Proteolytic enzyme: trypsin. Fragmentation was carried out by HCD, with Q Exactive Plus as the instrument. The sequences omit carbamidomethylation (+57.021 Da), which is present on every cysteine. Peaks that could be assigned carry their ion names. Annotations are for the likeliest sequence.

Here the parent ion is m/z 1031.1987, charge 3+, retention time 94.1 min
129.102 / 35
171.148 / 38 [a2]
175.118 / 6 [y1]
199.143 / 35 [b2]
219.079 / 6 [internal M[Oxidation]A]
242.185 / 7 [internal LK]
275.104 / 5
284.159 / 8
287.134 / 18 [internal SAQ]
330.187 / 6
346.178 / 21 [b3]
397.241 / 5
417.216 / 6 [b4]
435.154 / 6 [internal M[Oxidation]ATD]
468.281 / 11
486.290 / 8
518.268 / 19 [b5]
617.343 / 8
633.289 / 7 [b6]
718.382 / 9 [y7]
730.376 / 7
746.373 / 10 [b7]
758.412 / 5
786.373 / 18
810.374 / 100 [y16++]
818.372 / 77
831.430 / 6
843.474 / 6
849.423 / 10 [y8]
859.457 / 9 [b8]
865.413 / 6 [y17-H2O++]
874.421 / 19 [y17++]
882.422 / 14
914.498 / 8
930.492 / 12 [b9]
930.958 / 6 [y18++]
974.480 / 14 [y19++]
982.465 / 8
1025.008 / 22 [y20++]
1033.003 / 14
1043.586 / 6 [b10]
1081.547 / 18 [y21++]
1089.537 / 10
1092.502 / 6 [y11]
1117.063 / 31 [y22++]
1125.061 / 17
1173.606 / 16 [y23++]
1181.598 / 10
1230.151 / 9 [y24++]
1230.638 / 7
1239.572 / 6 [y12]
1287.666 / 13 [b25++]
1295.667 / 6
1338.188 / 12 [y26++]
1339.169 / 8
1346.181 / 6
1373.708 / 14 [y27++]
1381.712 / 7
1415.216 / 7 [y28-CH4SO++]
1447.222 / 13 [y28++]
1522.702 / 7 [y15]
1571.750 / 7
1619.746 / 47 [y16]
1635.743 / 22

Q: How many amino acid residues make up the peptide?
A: Residue count: 30.

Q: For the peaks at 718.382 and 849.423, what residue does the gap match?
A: Measured gap 131.041 versus residue mass 131.040: a match to methionine (M).

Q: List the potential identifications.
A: VVM[Oxidation]ATDLLALTSLKPPGEFGADMTVGSAQR
Chance of being right: 0.99

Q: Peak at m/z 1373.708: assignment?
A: At m/z 1373.708 the ion is y27++, which denotes the last 27 residues (ATDLLALTSLKPPGEFGADMTVGSAQR), charge 2+.

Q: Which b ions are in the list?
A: b2, b3, b4, b5, b6, b7, b8, b9, b10 and b25.